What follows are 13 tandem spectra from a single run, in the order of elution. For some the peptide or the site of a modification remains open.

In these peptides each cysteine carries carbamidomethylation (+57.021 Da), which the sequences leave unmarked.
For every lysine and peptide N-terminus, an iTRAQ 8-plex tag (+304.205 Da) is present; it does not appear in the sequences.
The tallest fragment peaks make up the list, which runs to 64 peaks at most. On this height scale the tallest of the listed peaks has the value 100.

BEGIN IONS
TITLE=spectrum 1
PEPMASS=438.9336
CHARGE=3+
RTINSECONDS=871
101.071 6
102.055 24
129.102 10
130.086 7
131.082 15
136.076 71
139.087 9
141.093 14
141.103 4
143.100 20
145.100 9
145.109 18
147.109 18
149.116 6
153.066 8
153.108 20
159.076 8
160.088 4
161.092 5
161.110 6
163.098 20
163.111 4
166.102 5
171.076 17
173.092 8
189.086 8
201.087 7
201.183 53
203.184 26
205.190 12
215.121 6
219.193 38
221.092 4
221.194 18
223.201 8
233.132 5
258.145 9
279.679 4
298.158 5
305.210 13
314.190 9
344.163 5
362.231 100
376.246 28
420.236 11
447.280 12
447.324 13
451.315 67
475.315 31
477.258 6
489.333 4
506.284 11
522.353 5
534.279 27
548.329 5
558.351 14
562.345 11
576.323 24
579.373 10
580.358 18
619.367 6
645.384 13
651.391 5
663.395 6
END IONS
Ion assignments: 451.315 is y1, 580.358 is y2, 651.391 is y3, 420.236 is y5(2+), 362.231 is b1, 475.315 is b2, 663.395 is b4, 562.345 is y2-18, 558.351 is b3-18, 645.384 is b4-18, 447.324 is a2, 102.055 is imm(E), 305.210 is tag ion
Likeliest peptide: GITSAEK via the M+1 peak
Confidence: confident

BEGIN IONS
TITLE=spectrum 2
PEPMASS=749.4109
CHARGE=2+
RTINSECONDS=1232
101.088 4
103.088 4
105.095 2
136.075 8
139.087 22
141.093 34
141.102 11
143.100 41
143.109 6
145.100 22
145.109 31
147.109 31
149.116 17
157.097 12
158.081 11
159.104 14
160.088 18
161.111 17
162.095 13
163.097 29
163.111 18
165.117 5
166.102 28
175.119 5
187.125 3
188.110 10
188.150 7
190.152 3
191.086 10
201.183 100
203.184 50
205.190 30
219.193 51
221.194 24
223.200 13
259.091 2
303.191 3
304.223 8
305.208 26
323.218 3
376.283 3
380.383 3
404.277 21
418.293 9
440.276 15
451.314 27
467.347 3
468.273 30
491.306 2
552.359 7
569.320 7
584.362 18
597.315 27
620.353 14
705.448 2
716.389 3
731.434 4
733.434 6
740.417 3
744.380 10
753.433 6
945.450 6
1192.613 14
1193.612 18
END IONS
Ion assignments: 451.314 is y1, 552.359 is y2, 753.433 is y4, 468.273 is b1, 597.315 is b2, 744.380 is b3, 945.450 is b5, 440.276 is a1, 569.320 is a2, 716.389 is a3, 136.075 is imm(Y), 305.208 is tag ion
Likeliest peptide: YEFSNTK via the M+1 peak
Confidence: likely

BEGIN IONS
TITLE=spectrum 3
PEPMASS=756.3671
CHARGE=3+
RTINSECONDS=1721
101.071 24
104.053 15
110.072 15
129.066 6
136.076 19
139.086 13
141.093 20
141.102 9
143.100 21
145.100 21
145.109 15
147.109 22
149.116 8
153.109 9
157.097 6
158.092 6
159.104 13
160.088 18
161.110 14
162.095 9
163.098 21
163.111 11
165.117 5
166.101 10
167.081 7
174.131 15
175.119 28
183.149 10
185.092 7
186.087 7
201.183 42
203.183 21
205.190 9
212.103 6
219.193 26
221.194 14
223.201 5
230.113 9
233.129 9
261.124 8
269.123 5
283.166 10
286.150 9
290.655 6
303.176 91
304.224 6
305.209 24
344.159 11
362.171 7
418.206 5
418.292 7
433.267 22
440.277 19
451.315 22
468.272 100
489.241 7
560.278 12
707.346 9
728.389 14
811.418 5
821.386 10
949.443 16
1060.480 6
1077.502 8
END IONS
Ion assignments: 175.119 is y1, 303.176 is y2, 418.206 is y3, 489.241 is y4, 560.278 is y5, 707.346 is y6, 821.386 is y7, 949.443 is y9, 1077.502 is y10, 468.272 is b1, 728.389 is b3, 158.092 is y1-17, 286.150 is y2-17, 1060.480 is y10-17, 811.418 is b4-18, 440.277 is a1, 344.159 is int(PYT-18), 362.171 is int(PYT), 101.071 is imm(Q), 104.053 is imm(M), 136.076 is imm(Y), 305.209 is tag ion
Likeliest peptide: YPYTTQMQGANFAADQR via the M+1 peak
Confidence: confident

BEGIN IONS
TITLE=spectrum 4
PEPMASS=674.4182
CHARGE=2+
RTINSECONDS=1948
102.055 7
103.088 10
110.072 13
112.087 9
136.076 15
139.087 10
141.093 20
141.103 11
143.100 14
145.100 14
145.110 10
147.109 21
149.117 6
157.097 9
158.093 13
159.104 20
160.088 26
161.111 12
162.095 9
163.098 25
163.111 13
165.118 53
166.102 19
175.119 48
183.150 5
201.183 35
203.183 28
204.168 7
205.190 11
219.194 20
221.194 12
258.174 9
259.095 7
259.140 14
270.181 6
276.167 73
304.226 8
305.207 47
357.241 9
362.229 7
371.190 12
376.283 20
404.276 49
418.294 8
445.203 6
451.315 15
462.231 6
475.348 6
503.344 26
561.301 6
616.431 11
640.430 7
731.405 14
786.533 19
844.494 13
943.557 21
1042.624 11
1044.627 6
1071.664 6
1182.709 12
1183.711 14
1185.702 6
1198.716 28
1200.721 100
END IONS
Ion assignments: 175.119 is y1, 276.167 is y2, 462.231 is y4, 561.301 is y5, 731.405 is y7, 844.494 is y8, 943.557 is y9, 404.276 is b1, 503.344 is b2, 616.431 is b3, 786.533 is b5, 1071.664 is b8, 158.093 is y1-17, 259.140 is y2-17, 445.203 is y4-17, 376.283 is a1, 475.348 is a2, 270.181 is int(VIG), 102.055 is imm(E), 112.087 is imm(R-17)
Likeliest peptide: VVIGLVGETR via the M+1 peak
Confidence: confident

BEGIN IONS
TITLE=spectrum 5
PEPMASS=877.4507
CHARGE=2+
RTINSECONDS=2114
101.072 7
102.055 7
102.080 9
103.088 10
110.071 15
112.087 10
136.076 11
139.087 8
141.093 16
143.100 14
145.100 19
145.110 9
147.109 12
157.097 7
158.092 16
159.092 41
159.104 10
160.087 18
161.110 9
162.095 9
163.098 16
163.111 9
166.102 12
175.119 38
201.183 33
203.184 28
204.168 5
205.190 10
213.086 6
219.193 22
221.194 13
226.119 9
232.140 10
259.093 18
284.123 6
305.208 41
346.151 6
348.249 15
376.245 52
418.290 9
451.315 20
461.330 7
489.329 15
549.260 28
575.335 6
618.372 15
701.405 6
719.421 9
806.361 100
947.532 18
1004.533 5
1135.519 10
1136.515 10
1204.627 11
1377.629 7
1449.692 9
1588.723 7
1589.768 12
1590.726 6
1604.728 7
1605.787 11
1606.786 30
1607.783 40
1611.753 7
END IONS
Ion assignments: 175.119 is y1, 232.140 is y2, 549.260 is y4, 806.361 is y7, 1135.519 is y10, 1377.629 is y12, 376.245 is b1, 489.329 is b2, 618.372 is b3, 719.421 is b4, 947.532 is b6, 1204.627 is b9, 158.092 is y1-17, 346.151 is y3-17, 701.405 is b4-18, 348.249 is a1, 461.330 is a2, 102.055 is imm(E), 112.087 is imm(R-17), 159.092 is imm(W), 1136.515 is y10+i
Likeliest peptide: AIETLDGAEWMGR via the M+1 peak
Confidence: confident

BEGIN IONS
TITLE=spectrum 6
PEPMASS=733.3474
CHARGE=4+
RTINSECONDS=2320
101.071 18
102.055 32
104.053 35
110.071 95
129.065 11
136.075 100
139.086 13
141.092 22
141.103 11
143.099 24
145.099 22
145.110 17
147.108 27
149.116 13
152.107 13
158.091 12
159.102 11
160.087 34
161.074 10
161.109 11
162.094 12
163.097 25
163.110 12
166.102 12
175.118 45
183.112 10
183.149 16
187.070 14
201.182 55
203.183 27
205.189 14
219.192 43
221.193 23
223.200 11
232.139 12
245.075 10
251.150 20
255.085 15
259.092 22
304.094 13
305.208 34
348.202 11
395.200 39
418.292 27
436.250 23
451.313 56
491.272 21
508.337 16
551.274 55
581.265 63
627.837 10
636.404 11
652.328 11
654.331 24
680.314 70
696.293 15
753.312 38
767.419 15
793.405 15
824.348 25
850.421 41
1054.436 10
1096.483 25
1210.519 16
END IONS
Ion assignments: 175.118 is y1, 232.139 is y2, 395.200 is y3, 581.265 is y5, 696.293 is y6, 753.312 is y7, 824.348 is y8, 1054.436 is y10, 1210.519 is y12, 436.250 is b1, 551.274 is b2, 680.314 is b3, 793.405 is b4, 850.421 is b5, 1096.483 is b7, 158.091 is y1-17, 652.328 is a3, 101.071 is int(AG-28), 129.065 is int(AG), 187.070 is int(GE), 245.075 is int(DE), 251.150 is int(LH), 304.094 is int(GMD), 348.202 is int(PLH), 102.055 is imm(E), 104.053 is imm(M), 110.071 is imm(H), 136.075 is imm(Y), 305.208 is tag ion
Likeliest peptide: MDELGMDYPLHLGVTEAGDGEYGR via the M+1 peak
Confidence: confident

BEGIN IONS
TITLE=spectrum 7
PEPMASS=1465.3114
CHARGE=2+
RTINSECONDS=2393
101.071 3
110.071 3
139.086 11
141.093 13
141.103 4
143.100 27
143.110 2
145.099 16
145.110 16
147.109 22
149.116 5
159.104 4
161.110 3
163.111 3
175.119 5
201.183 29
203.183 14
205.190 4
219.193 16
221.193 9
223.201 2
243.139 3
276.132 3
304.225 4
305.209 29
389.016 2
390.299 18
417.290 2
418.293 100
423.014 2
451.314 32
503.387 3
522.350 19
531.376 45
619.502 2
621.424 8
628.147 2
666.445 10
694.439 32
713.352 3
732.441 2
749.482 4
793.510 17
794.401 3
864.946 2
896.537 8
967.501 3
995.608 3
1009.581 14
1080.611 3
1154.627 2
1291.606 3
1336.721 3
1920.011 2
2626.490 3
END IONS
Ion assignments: 451.314 is y1, 522.350 is y2, 621.424 is y3, 749.482 is y4, 896.537 is y5, 995.608 is y6, 1920.011 is y15, 418.293 is b1, 531.376 is b2, 694.439 is b3, 793.510 is b4, 1009.581 is b6, 1080.611 is b7, 1336.721 is b10, 967.501 is b15(2+), 732.441 is y4-17, 390.299 is a1, 503.387 is a2, 666.445 is a3, 276.132 is int(FQ), 101.071 is imm(Q), 110.071 is imm(H), 305.209 is tag ion
Likeliest peptide: IIYVTDAGQANHFAQVFQVAK via the M+1 peak
Confidence: confident

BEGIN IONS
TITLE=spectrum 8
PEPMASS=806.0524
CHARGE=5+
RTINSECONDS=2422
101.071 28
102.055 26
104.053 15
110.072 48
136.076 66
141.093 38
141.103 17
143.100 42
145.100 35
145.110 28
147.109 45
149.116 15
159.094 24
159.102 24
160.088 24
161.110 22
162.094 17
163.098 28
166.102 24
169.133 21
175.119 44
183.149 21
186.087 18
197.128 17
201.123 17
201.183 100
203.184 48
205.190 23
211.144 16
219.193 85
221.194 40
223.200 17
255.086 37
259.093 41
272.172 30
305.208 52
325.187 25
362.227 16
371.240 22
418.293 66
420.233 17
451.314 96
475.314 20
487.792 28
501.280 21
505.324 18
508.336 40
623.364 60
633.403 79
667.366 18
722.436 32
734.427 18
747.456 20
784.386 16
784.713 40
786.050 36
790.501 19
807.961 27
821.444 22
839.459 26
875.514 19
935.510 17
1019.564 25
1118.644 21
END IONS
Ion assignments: 451.314 is y1, 508.336 is y2, 623.364 is y3, 722.436 is y4, 667.366 is b3, 839.459 is b5, 1118.644 is b15(2+), 821.444 is b5-18, 935.510 is b6-17, 101.071 is imm(Q), 102.055 is imm(E), 159.094 is imm(W)
Likeliest peptide: TNFATIEGN(deam)PVQIIKPESNWQLTLVN(deam)GK
Confidence: unlikely
Runners-up: TNFATIEGNPVQIIKPESNWQLTLVN(deam)GK via the M+1 peak (unlikely); TNFATIEGNPVQ(deam)IIKPESNWQLTLVN(deam)GK (unlikely)

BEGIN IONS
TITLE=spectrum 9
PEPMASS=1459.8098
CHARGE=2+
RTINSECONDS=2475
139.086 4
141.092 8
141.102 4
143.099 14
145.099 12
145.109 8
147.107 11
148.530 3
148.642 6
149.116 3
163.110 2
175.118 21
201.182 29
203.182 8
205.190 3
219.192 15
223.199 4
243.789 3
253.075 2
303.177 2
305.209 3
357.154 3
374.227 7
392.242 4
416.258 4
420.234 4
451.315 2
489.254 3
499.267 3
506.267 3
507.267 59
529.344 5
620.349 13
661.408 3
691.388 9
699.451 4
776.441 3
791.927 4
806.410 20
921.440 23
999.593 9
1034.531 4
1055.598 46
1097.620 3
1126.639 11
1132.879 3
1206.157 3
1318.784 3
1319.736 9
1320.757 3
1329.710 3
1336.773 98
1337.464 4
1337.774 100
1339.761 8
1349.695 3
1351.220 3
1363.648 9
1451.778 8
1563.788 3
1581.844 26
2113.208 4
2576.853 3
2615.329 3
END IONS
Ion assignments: 175.118 is y1, 303.177 is y2, 416.258 is y3, 529.344 is y4, 699.451 is y6, 1055.598 is y9, 1126.639 is y10, 1336.773 is y12, 1451.778 is y13, 1206.157 is y19(2+), 392.242 is b1, 507.267 is b2, 620.349 is b3, 691.388 is b4, 806.410 is b5, 921.440 is b6, 1034.531 is b7, 1581.844 is b9, 1319.736 is y12-17, 489.254 is b2-18, 357.154 is int(PCV), 776.441 is int(DDLK), 305.209 is tag ion, 1337.774 is y12+i
Likeliest peptide: SDIADDLKDPLAPCVGLILQR via the M+1 peak
Confidence: probable

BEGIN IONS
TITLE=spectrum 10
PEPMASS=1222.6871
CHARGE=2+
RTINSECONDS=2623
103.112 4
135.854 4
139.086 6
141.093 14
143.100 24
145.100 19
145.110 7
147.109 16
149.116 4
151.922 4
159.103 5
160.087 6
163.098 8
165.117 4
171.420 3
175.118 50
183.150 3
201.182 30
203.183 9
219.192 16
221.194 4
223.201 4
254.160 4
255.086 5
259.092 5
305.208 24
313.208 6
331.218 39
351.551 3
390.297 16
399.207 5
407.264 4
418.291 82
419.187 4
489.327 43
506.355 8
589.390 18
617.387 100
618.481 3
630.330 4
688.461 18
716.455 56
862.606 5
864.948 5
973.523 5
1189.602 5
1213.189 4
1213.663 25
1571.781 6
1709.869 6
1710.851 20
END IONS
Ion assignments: 175.118 is y1, 331.218 is y2, 418.291 is b1, 489.327 is b2, 617.387 is b3, 716.455 is b4, 313.208 is y2-18, 1709.869 is y15-18, 1710.851 is y15-17, 390.297 is a1, 589.390 is a3, 688.461 is a4, 1213.189 is precursor-18(2+), 1213.663 is precursor-17(2+), 407.264 is int(VPPL), 305.208 is tag ion
Likeliest peptide: IAQVPPLVQEAFIASEDRR via the M+1 peak
Confidence: likely

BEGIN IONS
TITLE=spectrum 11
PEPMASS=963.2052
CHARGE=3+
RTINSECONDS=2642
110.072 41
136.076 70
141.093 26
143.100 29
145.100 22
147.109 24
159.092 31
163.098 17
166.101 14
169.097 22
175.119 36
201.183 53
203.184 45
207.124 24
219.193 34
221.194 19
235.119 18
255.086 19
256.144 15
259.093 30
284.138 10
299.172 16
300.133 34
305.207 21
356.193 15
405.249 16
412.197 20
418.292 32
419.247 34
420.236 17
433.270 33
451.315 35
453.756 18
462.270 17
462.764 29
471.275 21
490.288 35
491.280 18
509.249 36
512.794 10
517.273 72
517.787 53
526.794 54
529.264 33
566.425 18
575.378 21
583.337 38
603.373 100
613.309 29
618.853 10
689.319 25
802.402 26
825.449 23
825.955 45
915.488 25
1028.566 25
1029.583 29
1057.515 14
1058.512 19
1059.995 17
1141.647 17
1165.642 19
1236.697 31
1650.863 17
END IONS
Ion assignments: 175.119 is y1, 517.273 is y5, 689.319 is y7, 802.402 is y8, 915.488 is y9, 1028.566 is y10, 1141.647 is y11, 825.449 is y15(2+), 433.270 is b1, 490.288 is b2, 603.373 is b3, 419.247 is b5(2+), 462.764 is b6(2+), 526.794 is b7(2+), 1165.642 is b8, 583.337 is b8(2+), 1236.697 is b9, 618.853 is b9(2+), 356.193 is y3-17, 453.756 is b6-18(2+), 517.787 is b7-18(2+), 575.378 is a3, 169.097 is int(AP), 207.124 is int(PH-28), 235.119 is int(PH), 256.144 is int(PW-28), 284.138 is int(PW), 412.197 is int(PWQ), 509.249 is int(PPWQ), 110.072 is imm(H), 159.092 is imm(W), 825.955 is y15(2+)+i
Likeliest peptide: QGLPHSQLAPPWQILILGDGSPTR via the M+2 peak
Confidence: confident

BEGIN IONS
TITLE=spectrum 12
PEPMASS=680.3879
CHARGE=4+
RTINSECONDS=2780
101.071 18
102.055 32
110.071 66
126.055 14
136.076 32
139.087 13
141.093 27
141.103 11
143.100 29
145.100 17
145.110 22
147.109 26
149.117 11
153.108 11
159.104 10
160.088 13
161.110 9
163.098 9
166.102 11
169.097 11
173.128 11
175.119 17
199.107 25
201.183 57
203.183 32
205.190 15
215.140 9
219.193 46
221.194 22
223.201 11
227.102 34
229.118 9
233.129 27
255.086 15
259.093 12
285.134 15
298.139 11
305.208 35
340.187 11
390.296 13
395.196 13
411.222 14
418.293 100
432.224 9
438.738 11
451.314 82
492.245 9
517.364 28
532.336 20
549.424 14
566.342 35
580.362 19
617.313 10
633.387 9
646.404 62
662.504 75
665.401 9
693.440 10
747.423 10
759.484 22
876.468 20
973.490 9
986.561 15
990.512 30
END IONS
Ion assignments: 451.314 is y1, 566.342 is y2, 665.401 is y3, 418.293 is b1, 517.364 is b2, 646.404 is b3, 759.484 is b4, 390.296 is a1, 340.187 is int(ELP), 411.222 is int(PEIA), 102.055 is imm(E), 110.071 is imm(H), 136.076 is imm(Y), 305.208 is tag ion
Likeliest peptide: IVELPEIAIFHYGYTVDK via the M+3 peak
Confidence: probable

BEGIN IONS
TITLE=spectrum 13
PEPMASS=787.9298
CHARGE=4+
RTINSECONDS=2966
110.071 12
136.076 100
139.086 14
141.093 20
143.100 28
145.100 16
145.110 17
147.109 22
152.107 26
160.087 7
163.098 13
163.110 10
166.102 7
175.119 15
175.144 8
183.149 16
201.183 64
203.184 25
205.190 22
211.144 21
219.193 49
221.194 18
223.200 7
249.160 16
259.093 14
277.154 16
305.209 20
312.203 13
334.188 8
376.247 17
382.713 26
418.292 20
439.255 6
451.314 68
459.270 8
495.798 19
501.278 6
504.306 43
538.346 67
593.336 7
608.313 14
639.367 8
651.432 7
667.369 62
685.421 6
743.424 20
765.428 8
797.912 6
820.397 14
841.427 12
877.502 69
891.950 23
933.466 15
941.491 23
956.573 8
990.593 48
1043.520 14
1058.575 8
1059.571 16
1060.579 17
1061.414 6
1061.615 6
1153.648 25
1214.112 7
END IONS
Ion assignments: 451.314 is y1, 538.346 is y2, 651.432 is y3, 797.912 is y11(2+), 841.427 is y12(2+), 891.950 is y13(2+), 941.491 is y14(2+), 376.247 is b1, 504.306 is b2, 667.369 is b3, 877.502 is b5, 990.593 is b6, 1153.648 is b7, 639.367 is a3, 183.149 is int(PL-28), 211.144 is int(PL), 249.160 is int(IY-28), 259.093 is int(EE), 277.154 is int(IY), 136.076 is imm(Y), 305.209 is tag ion
Likeliest peptide: AQYPLIYLVTSEEERAEEAISK via the M+1 peak
Confidence: confident

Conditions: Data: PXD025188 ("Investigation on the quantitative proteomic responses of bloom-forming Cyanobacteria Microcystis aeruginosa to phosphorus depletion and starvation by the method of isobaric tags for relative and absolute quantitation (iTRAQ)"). The sample material stems from Microcystis aeruginosa. Sample details: strain: FACHB-905; material: cells; medium: BG-11 with varied phosphorus; time: 7 days; mixed conditions: phosphorus 5.4 mg/L (2 replicates), 0.054 mg/L (3 replicates), 0 mg/L (3 replicates); fraction: SCX fraction 9. Peptides were generated by digestion with trypsin. MS2 spectra: HCD, acquired on Q Exactive HF.